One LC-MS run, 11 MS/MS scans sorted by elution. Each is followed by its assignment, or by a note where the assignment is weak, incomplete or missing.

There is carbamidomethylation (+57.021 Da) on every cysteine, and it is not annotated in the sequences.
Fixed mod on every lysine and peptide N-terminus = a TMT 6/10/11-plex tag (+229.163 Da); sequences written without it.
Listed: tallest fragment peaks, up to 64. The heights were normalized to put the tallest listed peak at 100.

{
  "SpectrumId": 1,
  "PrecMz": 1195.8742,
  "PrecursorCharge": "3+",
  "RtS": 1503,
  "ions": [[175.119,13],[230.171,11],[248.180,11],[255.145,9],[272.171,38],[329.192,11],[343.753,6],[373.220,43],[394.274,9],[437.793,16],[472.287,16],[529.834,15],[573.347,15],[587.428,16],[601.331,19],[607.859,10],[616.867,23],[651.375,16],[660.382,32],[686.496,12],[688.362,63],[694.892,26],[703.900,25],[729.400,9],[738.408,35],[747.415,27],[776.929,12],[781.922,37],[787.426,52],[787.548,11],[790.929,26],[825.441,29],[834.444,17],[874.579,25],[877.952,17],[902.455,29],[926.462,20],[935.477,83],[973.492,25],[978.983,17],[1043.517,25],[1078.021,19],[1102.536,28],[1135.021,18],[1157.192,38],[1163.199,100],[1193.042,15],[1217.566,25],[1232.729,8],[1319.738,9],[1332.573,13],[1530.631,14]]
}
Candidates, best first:
1. KVTSPSSSSSSSSSDSES(+79.97)DDEADVSEVTPR via the M+1 peak | probable
Share of listed intensity explained: 84%; Cleavages seen: 28 of 29; Residues whose order the peaks leave open: P5-S6
Explained peaks:
175.119 y(1)
230.171 cleaved tag
255.145 y(2)-NH3
272.171 y(2)
343.753 b(2)++
373.220 y(3)
394.274 b(3)++
437.793 b(4)++
472.287 y(4)
529.834 b(6)++
573.347 b(7)++
587.428 b(1)
601.331 y(5)
607.859 b(8)-H2O++
616.867 b(8)++
651.375 b(9)-H2O++
660.382 b(9)++
686.496 b(2)
688.362 y(6)
694.892 b(10)-H2O++
703.900 b(10)++
738.408 b(11)-H2O++
747.415 b(11)++
781.922 b(12)-H2O++
787.426 y(7)
787.548 b(3)
790.929 b(12)++
825.441 b(13)-H2O++
834.444 b(13)++
874.579 b(4)
877.952 b(14)++
902.455 y(8)
926.462 b(15)-H2O++
935.477 b(15)++
973.492 y(9)
978.983 b(16)++
1043.517 b(17)++
1078.021 b(18)-H3PO4++
1102.536 y(10)
1193.042 b(20)-H3PO4++
1217.566 y(11)
1232.729 b(8)
1319.738 b(9)
1332.573 y(12)
1530.631 y(14)-H3PO4

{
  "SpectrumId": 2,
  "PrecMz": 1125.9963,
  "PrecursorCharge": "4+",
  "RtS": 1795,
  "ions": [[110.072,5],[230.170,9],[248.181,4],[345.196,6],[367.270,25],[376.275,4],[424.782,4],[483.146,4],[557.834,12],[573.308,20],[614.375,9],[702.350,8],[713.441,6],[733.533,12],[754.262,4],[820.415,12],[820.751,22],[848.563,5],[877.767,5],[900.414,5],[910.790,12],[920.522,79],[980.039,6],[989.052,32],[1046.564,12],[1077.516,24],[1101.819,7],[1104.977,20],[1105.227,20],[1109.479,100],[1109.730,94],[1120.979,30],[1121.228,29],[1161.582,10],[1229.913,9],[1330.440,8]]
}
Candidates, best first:
1. DLDEM(+15.99)DDDDDDDDVGDHDDDHPGMEVVLHEDKK via the M+2 peak | confident
Share of listed intensity explained: 57%; Cleavages seen: 16 of 32; Residues whose order the peaks leave open: L2-D3, M5-D13, G15-D16, P22-E25, H29-E30
Explained peaks:
110.072 imm(H)
230.170 cleaved tag
345.196 b(1)
367.270 y(2)++
376.275 y(1)
424.782 y(3)++
483.146 int(DHDD)
557.834 y(5)++
573.308 b(3)
614.375 y(6)++
702.350 b(4)
713.441 y(8)++
733.533 y(2)
820.415 y(17)+++
820.751 y(17)+++ M+1
848.563 y(3)
877.767 y(19)+++
900.414 b(6)-CH4SO
910.790 y(20)+++
920.522 y(12)++
980.039 y(13)-H2O++
989.052 y(13)++
1046.564 y(14)++
1120.979 p-H2O++++
1121.228 p-NH3++++
1161.582 y(16)++

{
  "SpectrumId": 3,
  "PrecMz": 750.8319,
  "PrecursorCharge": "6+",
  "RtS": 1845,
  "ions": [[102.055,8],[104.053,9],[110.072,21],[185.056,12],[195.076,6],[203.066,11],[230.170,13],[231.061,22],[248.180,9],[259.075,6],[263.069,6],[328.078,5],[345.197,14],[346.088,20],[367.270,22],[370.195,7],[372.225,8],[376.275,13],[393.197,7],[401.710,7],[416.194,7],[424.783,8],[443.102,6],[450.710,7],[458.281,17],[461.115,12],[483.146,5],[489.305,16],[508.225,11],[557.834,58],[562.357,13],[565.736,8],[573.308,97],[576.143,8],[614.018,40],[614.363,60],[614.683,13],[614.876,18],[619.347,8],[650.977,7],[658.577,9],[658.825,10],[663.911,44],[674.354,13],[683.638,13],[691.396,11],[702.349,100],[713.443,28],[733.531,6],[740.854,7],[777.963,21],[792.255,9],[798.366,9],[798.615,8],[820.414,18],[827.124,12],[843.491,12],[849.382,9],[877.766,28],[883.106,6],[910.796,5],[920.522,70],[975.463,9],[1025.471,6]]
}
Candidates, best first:
1. DLDEM(+15.99)DDDDDDDDVGDHDDDHPGMEVVLHEDKK via the M+1 peak | confident
Share of listed intensity explained: 70%; Cleavages seen: 18 of 32; Residues whose order the peaks leave open: G15-D16, H17-H21, P22-G23, V27-L28
Explained peaks:
102.055 imm(E)
104.053 imm(M)
110.072 imm(H)
203.066 int(DD-CO)
230.170 cleaved tag
231.061 int(DD)
263.069 int(M(+15.99)D)
345.197 b(1)
346.088 int(DDD)
367.270 y(2)++
372.225 y(5)+++
376.275 y(1)
424.783 y(3)++
458.281 b(2)
461.115 int(DDDD)
483.146 int(DHDD)
489.305 y(4)++
557.834 y(5)++
573.308 b(3)
614.018 y(12)+++
663.911 y(7)++
674.354 a(4)
702.349 b(4)
713.443 y(8)++
733.531 y(2)
777.963 y(9)++
820.414 y(17)+++
843.491 y(10)++
849.382 b(5)
877.766 y(19)+++
910.796 y(20)+++
920.522 y(12)++

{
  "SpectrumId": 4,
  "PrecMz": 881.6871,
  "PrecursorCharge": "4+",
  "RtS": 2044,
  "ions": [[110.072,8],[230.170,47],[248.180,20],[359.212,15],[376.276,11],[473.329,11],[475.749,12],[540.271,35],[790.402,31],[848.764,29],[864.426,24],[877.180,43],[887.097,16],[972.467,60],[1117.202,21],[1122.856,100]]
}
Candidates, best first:
1. EFGSVDDENKPIWMHAEEREECK via the M+1 peak | probable
Share of listed intensity explained: 69%; Cleavages seen: 7 of 22; Residues whose order the peaks leave open: F2-D6, E8-K10, P11-E17, R19-C22
Explained peaks:
110.072 imm(H)
230.170 cleaved tag
359.212 b(1)
376.276 y(1)
475.749 y(5)++
540.271 y(6)++
790.402 b(10)++
848.764 y(16)+++
864.426 b(6)
877.180 p-NH3++++
887.097 y(17)+++
972.467 y(13)++

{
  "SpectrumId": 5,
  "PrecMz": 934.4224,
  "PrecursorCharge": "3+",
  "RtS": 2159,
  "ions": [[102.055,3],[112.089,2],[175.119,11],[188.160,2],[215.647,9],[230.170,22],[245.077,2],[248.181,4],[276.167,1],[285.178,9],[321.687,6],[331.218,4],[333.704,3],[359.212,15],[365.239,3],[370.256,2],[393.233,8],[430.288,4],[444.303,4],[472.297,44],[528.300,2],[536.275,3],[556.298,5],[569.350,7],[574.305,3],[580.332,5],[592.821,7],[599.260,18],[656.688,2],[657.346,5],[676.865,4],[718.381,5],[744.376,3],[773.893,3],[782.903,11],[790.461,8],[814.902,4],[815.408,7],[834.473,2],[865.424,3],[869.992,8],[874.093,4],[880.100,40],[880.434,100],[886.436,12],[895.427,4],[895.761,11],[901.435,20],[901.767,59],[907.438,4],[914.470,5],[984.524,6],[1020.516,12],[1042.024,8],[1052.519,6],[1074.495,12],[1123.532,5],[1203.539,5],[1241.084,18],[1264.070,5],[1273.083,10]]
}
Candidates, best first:
1. YYTSASGDEM(+15.99)VS(+79.97)LKDYCTR via the M+1 peak | confident
Share of listed intensity explained: 34%; Cleavages seen: 12 of 18; Residues whose order the peaks leave open: S6-D8, M10-S12, K14-D15, Y16-C17
Explained peaks:
102.055 imm(E)
112.089 imm(R-NH3)
175.119 y(1)
230.170 cleaved tag
276.167 y(2)
365.239 a(1)
393.233 b(1)
528.300 a(2)
536.275 y(6)++
556.298 b(2)
592.821 y(7)++
599.260 y(4)
657.346 b(3)
676.865 y(9)-H3PO4++
744.376 b(4)
814.902 y(11)-H3PO4++
815.408 b(5)
901.435 p-H3PO4+++
901.767 p-H3PO4+++ M+1
1052.519 b(15)-H3PO4++
1074.495 b(8)
1203.539 b(9)

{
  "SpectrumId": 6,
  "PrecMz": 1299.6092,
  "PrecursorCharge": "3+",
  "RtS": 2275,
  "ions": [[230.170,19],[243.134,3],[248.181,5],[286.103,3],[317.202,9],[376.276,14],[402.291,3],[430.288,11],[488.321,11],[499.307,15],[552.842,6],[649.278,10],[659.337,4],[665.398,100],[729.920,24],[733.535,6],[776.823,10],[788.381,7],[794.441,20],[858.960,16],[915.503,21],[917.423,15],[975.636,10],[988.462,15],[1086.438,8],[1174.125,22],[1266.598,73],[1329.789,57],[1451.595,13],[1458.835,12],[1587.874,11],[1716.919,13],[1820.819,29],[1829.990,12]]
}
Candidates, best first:
1. SIS(+79.97)CEEATCSDTSESILEEEPQENQKK via the M+1 peak | confident
Share of listed intensity explained: 78%; Cleavages seen: 13 of 26; Residues whose order the peaks leave open: S3-A7, T8-D11, T12-I16, P21-Q22, N24-Q25
Explained peaks:
230.170 cleaved tag
243.134 int(LE)
317.202 b(1)
376.276 y(1)
402.291 a(2)
430.288 b(2)
488.321 y(4)++
499.307 b(3)-H3PO4
552.842 y(5)++
659.337 b(4)-H3PO4
665.398 y(7)++
729.920 y(8)++
733.535 y(2)
788.381 b(5)-H3PO4
794.441 y(9)++
858.960 y(10)++
915.503 y(11)++
917.423 b(6)-H3PO4
975.636 y(4)
988.462 b(7)-H3PO4
1086.438 b(7)
1174.125 y(16)++
1329.789 y(7)
1451.595 b(11)-H3PO4
1458.835 y(8)
1587.874 y(9)
1716.919 y(10)
1829.990 y(11)

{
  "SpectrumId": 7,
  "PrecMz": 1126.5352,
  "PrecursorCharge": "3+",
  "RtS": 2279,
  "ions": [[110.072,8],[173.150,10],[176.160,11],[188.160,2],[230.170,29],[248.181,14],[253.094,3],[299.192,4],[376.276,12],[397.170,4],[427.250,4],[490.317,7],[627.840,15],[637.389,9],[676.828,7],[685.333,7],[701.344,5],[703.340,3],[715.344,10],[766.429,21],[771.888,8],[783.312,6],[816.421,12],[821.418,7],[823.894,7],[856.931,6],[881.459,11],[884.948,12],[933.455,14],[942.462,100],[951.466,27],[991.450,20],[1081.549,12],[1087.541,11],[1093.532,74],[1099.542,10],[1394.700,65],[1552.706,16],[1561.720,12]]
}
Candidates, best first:
1. S(+79.97)QEEPKDTFEHDPSESIDEFNK via the M+2 peak | confident
Share of listed intensity explained: 58%; Cleavages seen: 10 of 21; Residues whose order the peaks leave open: Q2-E4, P5-D7, T8-E10, H11-D12, P13-I17
Explained peaks:
110.072 imm(H)
230.170 cleaved tag
253.094 int(HD)
376.276 y(1)
397.170 b(1)
427.250 b(2)-H3PO4
490.317 y(2)
627.840 b(7)-H3PO4++
637.389 y(3)
676.828 b(7)++
685.333 b(4)-H3PO4
766.429 y(4)
783.312 b(4)
816.421 b(10)-H3PO4++
823.894 y(12)++
881.459 y(5)
884.948 b(11)-H3PO4++
942.462 b(12)-H3PO4++
991.450 b(12)++
1394.700 y(10)

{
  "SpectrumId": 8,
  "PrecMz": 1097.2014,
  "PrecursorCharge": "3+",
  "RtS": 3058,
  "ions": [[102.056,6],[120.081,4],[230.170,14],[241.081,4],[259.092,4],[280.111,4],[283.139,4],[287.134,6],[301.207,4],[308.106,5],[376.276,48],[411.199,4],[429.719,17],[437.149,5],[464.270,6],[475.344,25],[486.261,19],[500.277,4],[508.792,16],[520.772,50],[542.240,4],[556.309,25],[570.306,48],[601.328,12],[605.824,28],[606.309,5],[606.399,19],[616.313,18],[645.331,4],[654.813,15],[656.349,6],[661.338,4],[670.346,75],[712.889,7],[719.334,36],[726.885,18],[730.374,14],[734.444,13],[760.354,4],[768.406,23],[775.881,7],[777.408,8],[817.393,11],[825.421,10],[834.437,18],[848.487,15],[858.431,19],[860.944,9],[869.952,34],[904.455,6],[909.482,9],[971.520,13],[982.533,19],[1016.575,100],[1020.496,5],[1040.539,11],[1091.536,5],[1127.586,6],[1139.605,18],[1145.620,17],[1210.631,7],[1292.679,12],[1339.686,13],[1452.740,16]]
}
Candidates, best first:
1. AYHEQLS(+79.97)VAEITNACFEPANQMVK via the M+1 peak | confident
Share of listed intensity explained: 80%; Cleavages seen: 16 of 23; Residues whose order the peaks leave open: S7-A9, T12-C15, P18-A19, Q21-M22
Explained peaks:
102.056 imm(E)
120.081 imm(F)
230.170 cleaved tag
280.111 int(CF-CO)
283.139 int(PAN)
287.134 int(TNA)
301.207 b(1)
308.106 int(CF)
376.276 y(1)
411.199 int(PANQ)
429.719 b(5)++
437.149 int(CFE)
464.270 b(2)
475.344 y(2)
486.261 b(6)++
500.277 y(7)-NH3++
508.792 y(7)++
520.772 b(7)-H3PO4++
542.240 int(PANQM)
570.306 b(8)-H3PO4++
601.328 b(3)
605.824 b(9)-H3PO4++
654.813 b(9)++
670.346 b(10)-H3PO4++
719.334 b(10)++
726.885 b(11)-H3PO4++
730.374 b(4)
734.444 y(4)
775.881 b(11)++
777.408 b(12)-H3PO4++
817.393 b(12)-H2O++
834.437 b(13)-H3PO4++
848.487 y(5)
858.431 b(5)
869.952 b(14)-H3PO4++
971.520 b(6)
1016.575 y(7)
1040.539 b(7)-H3PO4
1139.605 b(8)-H3PO4
1145.620 y(8)
1210.631 b(9)-H3PO4
1292.679 y(9)
1339.686 b(10)-H3PO4

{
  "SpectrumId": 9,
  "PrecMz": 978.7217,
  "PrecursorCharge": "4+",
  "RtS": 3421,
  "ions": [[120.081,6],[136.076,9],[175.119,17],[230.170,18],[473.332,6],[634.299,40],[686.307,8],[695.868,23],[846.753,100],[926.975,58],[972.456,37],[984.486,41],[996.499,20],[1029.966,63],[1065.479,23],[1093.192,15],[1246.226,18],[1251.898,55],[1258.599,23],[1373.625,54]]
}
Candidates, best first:
1. NGYGFVEFDDLRDADDAVYELNGKDLCGER via the M+1 peak | probable
Share of listed intensity explained: 86%; Cleavages seen: 9 of 29; Residues whose order the peaks leave open: N1-E7, F8-D9, L11-D15, V18-E20, L21-D25, L26-E29
Explained peaks:
120.081 imm(F)
136.076 imm(Y)
175.119 y(1)
230.170 cleaved tag
634.299 y(5)
695.868 y(10)++
846.753 y(20)+++
926.975 y(14)++
972.456 b(15)++
984.486 y(15)++
996.499 b(7)
1029.966 b(16)++
1065.479 b(17)++
1093.192 b(25)+++
1258.599 b(9)
1373.625 b(10)

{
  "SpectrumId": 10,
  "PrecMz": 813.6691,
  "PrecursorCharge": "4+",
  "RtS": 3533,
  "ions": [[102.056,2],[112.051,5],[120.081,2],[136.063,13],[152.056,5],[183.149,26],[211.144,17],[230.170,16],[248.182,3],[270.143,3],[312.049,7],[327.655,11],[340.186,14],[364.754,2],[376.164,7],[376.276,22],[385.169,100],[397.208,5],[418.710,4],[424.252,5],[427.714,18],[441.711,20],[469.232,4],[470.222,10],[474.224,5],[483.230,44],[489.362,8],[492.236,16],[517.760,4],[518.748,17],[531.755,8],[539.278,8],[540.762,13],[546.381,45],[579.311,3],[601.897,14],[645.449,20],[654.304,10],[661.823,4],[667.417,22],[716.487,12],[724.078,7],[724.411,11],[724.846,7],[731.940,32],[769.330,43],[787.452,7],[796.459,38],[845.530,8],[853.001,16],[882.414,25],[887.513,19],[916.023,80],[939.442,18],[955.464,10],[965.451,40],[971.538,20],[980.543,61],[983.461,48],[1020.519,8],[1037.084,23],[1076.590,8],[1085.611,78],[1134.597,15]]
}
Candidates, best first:
1. GHDDDLTPLEGS(+79.97)LEEMKEAVGLK via the M+1 peak | confident
Share of listed intensity explained: 86%; Cleavages seen: 19 of 22; Residues whose order the peaks leave open: G1-H2, L9-E10, G11-S12
Explained peaks:
102.056 imm(E)
183.149 int(PL-CO)
211.144 int(PL)
230.170 cleaved tag
270.143 b(3)++
327.655 b(4)++
340.186 int(PLE)
376.164 b(5)-H2O++
376.276 y(1)
385.169 b(5)++
397.208 int(PLEG)
424.252 b(2)
441.711 b(6)++
483.230 b(7)-H2O++
489.362 y(2)
492.236 b(7)++
531.755 b(8)-H2O++
539.278 b(3)
540.762 b(8)++
546.381 y(3)
601.897 y(7)++
645.449 y(4)
654.304 b(4)
661.823 b(10)++
667.417 y(8)++
716.487 y(5)
724.846 b(12)-H3PO4++
731.940 y(9)++
769.330 b(5)
787.452 y(10)-H2O++
796.459 y(10)++
845.530 y(6)
853.001 y(11)++
882.414 b(6)
887.513 y(12)-H3PO4++
916.023 y(13)-H3PO4++
955.464 a(7)
965.451 b(7)-H2O
980.543 y(14)-H3PO4++
983.461 b(7)
1020.519 y(14)-H2O++
1037.084 y(15)-H3PO4++
1085.611 y(16)-H3PO4++
1134.597 y(16)++

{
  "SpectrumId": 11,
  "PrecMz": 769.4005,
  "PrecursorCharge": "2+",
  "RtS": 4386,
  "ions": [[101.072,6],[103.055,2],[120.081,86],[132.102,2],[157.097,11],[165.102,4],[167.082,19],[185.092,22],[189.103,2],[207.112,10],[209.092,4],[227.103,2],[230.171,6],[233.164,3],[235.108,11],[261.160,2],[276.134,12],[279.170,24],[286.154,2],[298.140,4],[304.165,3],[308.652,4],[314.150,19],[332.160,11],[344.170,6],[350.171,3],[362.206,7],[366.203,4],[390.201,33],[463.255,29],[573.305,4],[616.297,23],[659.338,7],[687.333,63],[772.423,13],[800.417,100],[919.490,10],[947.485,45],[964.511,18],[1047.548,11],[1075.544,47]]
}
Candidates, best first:
1. CPEALFQPSFL | likely
2. CPEAIFQPSFL | unlikely
I/L variants: identical fragment masses.
Explained peaks (best match):
101.072 imm(Q)
120.081 imm(F)
132.102 y(1)
157.097 int(PS-CO)
167.082 int(PS-H2O)
185.092 int(PS)
207.112 int(SF-CO)
209.092 int(PE-H2O)
227.103 int(PE)
230.171 cleaved tag
235.108 int(SF)
261.160 y(2)-H2O
276.134 int(FQ)
279.170 y(2)
298.140 int(PEA)
314.150 int(PSF-H2O)
332.160 int(PSF)
362.206 a(1)
366.203 y(3)
390.201 b(1)
463.255 y(4)
573.305 y(5)-H2O
616.297 b(3)
659.338 a(4)
687.333 b(4)
772.423 a(5)
800.417 b(5)
919.490 a(6)
947.485 b(6)
1047.548 a(7)
1075.544 b(7)

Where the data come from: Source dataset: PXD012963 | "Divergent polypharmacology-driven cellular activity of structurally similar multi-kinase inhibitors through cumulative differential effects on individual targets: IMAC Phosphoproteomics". The sample was sourced from Homo sapiens. Sample conditions: strain: NCI-H1155; material: cells; health: lung cancer cell line; dose: 1 µM; time: 3 h; extract: IMAC phosphopeptide enrichment; tmt channels: DMSO vehicle, foretinib, cabozantinib (duplicates each). The protein sample was treated with trypsin for digestion. These spectra were measured on Q Exactive.